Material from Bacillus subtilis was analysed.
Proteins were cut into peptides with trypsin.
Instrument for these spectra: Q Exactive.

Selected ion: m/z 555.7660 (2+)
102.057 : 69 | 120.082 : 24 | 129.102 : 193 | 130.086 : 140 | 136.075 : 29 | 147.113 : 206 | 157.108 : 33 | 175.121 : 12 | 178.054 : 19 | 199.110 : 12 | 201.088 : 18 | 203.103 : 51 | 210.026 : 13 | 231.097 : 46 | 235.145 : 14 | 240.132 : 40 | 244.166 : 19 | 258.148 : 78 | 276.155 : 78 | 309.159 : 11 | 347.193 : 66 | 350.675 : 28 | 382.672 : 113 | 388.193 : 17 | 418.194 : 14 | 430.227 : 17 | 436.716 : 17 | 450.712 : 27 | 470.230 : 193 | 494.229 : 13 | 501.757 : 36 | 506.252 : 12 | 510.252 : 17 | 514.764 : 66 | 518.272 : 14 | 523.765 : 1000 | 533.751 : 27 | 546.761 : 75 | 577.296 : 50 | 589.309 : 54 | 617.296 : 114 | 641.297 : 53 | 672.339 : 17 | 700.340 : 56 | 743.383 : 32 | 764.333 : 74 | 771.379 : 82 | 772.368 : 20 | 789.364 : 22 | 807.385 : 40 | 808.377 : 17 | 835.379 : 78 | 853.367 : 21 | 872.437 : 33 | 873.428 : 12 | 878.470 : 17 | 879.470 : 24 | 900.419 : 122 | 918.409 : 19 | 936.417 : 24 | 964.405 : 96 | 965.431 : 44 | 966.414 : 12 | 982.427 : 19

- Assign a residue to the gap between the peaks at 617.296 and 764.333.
  The spacing of 147.037 matches methionine (M) with oxidation, whose residue mass is 147.035.

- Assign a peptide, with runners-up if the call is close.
  RTPDFM[Oxidation]AEK - 0.99

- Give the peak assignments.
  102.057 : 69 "n/a" | 120.082 : 24 "immonium F" | 129.102 : 193 "y1-H2O" | 130.086 : 140 "y1-NH3" | 136.075 : 29 "n/a" | 147.113 : 206 "y1" | 157.108 : 33 "n/a" | 175.121 : 12 "n/a" | 178.054 : 19 "n/a" | 199.110 : 12 "n/a" | 201.088 : 18 "n/a" | 203.103 : 51 "n/a" | 210.026 : 13 "n/a" | 231.097 : 46 "n/a" | 235.145 : 14 "n/a" | 240.132 : 40 "n/a" | 244.166 : 19 "n/a" | 258.148 : 78 "y2-H2O" | 276.155 : 78 "y2" | 309.159 : 11 "b5++" | 347.193 : 66 "y3" | 350.675 : 28 "n/a" | 382.672 : 113 "b6++" | 388.193 : 17 "n/a" | 418.194 : 14 "b7++" | 430.227 : 17 "y4-CH4SO" | 436.716 : 17 "n/a" | 450.712 : 27 "n/a" | 470.230 : 193 "b4" | 494.229 : 13 "y4" | 501.757 : 36 "n/a" | 506.252 : 12 "n/a" | 510.252 : 17 "n/a" | 514.764 : 66 "n/a" | 518.272 : 14 "n/a" | 523.765 : 1000 "precursor-CH4SO++" | 533.751 : 27 "n/a" | 546.761 : 75 "precursor-H2O++" | 577.296 : 50 "y5-CH4SO" | 589.309 : 54 "a5" | 617.296 : 114 "b5" | 641.297 : 53 "y5" | 672.339 : 17 "n/a" | 700.340 : 56 "b6-CH4SO" | 743.383 : 32 "n/a" | 764.333 : 74 "b6" | 771.379 : 82 "b7-CH4SO" | 772.368 : 20 "n/a" | 789.364 : 22 "n/a" | 807.385 : 40 "a7" | 808.377 : 17 "n/a" | 835.379 : 78 "b7" | 853.367 : 21 "y7" | 872.437 : 33 "n/a" | 873.428 : 12 "n/a" | 878.470 : 17 "n/a" | 879.470 : 24 "n/a" | 900.419 : 122 "b8-CH4SO" | 918.409 : 19 "n/a" | 936.417 : 24 "y8-H2O" | 964.405 : 96 "b8" | 965.431 : 44 "n/a" | 966.414 : 12 "n/a" | 982.427 : 19 "n/a"

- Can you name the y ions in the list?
  y1, y2, y3, y4, y5 and y7.

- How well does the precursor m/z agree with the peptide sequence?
  The calculated m/z is 555.7660, so the error is -0.1 ppm.

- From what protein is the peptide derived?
  Alkaline phosphatase 3 (phoB, P19405), residues 348 to 356.

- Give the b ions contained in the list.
  b4, b5, b6, b7 and b8.